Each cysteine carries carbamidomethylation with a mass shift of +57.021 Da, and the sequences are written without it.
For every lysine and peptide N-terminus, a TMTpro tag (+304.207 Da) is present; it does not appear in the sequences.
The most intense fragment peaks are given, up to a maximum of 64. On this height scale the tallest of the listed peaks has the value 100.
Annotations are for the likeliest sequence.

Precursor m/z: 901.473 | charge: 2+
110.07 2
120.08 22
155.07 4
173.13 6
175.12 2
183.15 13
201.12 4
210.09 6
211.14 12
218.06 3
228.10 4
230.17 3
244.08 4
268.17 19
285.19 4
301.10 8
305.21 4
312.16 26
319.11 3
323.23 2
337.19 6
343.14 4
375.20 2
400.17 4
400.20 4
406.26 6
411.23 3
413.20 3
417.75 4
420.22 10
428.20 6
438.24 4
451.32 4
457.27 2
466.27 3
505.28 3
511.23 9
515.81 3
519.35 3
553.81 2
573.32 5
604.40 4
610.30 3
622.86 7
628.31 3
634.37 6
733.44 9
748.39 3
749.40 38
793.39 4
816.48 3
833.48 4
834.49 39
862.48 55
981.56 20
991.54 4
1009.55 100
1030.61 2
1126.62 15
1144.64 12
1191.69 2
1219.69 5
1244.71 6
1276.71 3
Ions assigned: {"y(7)": 793.39, "b(1) +T": 406.26, "b(2) +L": 519.35, "b(3) +D": 634.37, "b(4) +D": 749.40, "b(5) +L": 862.48, "b(6) +F": 1009.55, "b(8) +PL": 1219.69, "b(9) +G": 1276.71, "b(6)-18": 991.54, "a(5)": 834.49, "a(6)": 981.56, "a(8)": 1191.69, "int(TV-28)": 173.13, "int(PL-28)": 183.15, "int(TV)": 201.12, "int(PL)": 211.14, "int(GC)": 218.06, "int(PLG)": 268.17, "int(GCT-18)": 301.10, "int(GCT)": 319.11, "int(PLGC)": 428.20, "int(PLGCTV)": 628.31, "imm F": 120.08, "whole tag": 305.21}
Putative peptide: TLDDLFPLGCTVF
Conf.: confident, 99%
Formula: C77[13C]7H129N15[15N]2O24S
Theoretical neutral mass: 1800.9293 Da
Explained intensity: 66%
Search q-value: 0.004
Observed mass: 1800.931 Da
Peptide ends: one end was not made by the enzyme
Order taken from the database: P7-L8, C10-F13

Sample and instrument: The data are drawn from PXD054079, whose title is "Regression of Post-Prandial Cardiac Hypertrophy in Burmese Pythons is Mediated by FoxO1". Species sampled: Python bivittatus. Conditions of this sample: material: heart ventricle tissue; mixed: pooled feeding timepoints (TMT multiplex). Cleaved with trypsin. Which instrument? Q Exactive HF-X. Charge deconvolution was applied to those fragments whose charge was readable.